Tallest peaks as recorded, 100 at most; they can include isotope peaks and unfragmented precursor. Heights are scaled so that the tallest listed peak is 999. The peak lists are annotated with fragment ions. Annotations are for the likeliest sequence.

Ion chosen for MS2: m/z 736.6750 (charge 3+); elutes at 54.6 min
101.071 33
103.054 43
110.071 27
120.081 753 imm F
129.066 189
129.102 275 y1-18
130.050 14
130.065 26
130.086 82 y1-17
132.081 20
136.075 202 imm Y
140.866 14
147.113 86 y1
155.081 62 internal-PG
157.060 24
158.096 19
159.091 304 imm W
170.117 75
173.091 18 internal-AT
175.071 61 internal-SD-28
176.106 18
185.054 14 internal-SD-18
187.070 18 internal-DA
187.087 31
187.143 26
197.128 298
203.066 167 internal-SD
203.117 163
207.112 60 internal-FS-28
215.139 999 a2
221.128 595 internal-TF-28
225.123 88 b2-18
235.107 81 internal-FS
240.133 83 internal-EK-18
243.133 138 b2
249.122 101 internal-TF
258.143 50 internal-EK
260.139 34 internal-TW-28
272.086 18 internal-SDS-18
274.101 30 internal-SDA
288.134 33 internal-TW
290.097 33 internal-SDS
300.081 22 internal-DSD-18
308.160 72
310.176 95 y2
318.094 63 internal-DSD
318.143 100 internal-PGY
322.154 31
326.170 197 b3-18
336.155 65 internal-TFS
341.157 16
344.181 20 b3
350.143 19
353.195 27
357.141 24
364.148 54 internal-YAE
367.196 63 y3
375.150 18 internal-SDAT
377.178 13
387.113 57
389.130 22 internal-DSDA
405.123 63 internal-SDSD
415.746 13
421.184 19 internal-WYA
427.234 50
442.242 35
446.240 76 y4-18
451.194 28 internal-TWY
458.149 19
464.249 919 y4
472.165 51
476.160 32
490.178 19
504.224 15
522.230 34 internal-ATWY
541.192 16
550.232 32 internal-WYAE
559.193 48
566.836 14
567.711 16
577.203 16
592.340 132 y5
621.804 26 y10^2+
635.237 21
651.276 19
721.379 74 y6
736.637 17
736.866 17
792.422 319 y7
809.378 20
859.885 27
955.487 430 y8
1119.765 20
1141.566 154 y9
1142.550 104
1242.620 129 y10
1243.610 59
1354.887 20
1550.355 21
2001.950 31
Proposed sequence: EITFSDSDATWYAEKPGYK
Confidence: confident
Precursor error: -1.2 ppm | Cleavages seen: 12 of 18 | Protein match: Ig-like domain-containing protein (HMPREF9195_00071, A0AA87TFY7) | Position in protein: 447-465 | Stretches of unproven order: E1-I2, F4-A9

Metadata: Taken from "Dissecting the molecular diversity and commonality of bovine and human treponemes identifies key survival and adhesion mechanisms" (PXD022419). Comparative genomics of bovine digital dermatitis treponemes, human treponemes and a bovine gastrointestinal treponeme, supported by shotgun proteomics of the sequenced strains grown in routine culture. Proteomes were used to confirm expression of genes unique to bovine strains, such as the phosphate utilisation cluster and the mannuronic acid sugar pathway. Conditions of this sample: material: cell pellet. Protein cleavage by trypsin. Tandem mass spectra were obtained on Q Exactive.